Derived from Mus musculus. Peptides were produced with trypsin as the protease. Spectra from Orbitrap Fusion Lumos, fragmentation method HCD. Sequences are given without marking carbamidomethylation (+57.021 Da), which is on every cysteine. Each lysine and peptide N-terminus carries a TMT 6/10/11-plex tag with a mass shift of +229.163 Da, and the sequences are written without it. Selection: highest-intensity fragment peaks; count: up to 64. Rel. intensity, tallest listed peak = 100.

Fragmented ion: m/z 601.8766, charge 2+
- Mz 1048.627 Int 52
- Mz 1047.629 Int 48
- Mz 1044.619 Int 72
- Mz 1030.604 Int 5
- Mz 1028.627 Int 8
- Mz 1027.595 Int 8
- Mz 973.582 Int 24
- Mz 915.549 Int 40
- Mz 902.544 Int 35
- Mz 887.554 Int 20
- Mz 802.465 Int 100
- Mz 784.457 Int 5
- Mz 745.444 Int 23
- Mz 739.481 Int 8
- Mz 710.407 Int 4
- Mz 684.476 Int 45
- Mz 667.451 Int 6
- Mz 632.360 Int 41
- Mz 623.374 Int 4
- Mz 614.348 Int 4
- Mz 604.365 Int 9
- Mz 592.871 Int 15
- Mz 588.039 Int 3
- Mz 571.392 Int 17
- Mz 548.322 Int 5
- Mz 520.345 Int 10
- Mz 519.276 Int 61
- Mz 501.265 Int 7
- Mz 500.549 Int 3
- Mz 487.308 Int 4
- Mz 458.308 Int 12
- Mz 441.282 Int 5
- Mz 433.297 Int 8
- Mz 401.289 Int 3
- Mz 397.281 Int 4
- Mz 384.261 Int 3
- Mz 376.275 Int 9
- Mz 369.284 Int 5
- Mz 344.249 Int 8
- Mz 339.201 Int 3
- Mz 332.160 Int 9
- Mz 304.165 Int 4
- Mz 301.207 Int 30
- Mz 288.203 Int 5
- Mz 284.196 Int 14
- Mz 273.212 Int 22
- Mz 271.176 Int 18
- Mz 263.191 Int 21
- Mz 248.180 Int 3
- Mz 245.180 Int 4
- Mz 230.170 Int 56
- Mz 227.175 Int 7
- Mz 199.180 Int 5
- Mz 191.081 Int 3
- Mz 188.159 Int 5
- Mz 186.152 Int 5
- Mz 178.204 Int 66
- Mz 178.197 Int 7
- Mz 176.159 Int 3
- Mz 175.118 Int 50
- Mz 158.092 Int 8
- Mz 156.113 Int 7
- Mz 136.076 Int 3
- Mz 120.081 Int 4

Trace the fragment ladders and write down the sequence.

The precursor ion (m/z 601.8766, charge 2+) has a neutral mass of 1201.739 Da.

From the C-terminus, the y series, with water plus one proton (19.018) as its origin:
y1 175.118: +156.100 = R
y2 288.203: +113.085 = L/I
y3 401.289: +113.086 = L/I
y4 458.308: +57.019 = G
y5 571.392: +113.084 = L/I
y6 684.476: +113.084 = L/I
y(n) 902.544: +218.068 = a gap, perhaps A + M(+15.99), or M + S
How far from the last y ion to MH+? 300.20 = A with the terminal +229.16

b series, read from the N-terminus, starting from a proton (1.007):
b1 301.207: +300.200 = A with the terminal +229.16
b(n) 519.276: +218.069 = a gap, perhaps A + M(+15.99), or M + S
b(n) 632.360: +113.084 = L/I
b(n) 745.444: +113.084 = L/I
b(n) 802.465: +57.021 = G
b(n) 915.549: +113.084 = L/I
b(n) 1028.627: +113.078 = L/I
End of the b ladder to MH+ - H2O: 156.11 = R

Putting the steps together: A(218.069 Da)LLGLLR. This is not a full sequence. Mass does not tell L from I, so L stands for either.

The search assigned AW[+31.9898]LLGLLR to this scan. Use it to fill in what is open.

The gap of 218.069 is W[+31.9898], calculated 218.069.
Calculated mass 1201.739 Da; observed 1201.739 Da.

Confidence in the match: 90%
Peak labels:
b5	802.465
b2	519.276
tag ion	230.170
y1	175.118
y6	684.476
b3	632.360
b6	915.549
y7	902.544
b1	301.207
b4	745.444
a1	273.212
a6	887.554
y2-NH3	271.176
y5	571.392
parent-H2O^2	592.871
int. LLG	284.196
y4	458.308
int. W[+31.9898]L	332.160
a3	604.365
b7	1028.627
y1-NH3	158.092
int. LL	227.175
b2-H2O	501.265
y6-NH3	667.451
y2	288.203
int. LL-CO	199.180
y4-NH3	441.282
b5-H2O	784.457
int. W[+31.9898]L-CO	304.165
b3-H2O	614.348
int. LLGL	397.281
y3	401.289
y3-NH3	384.261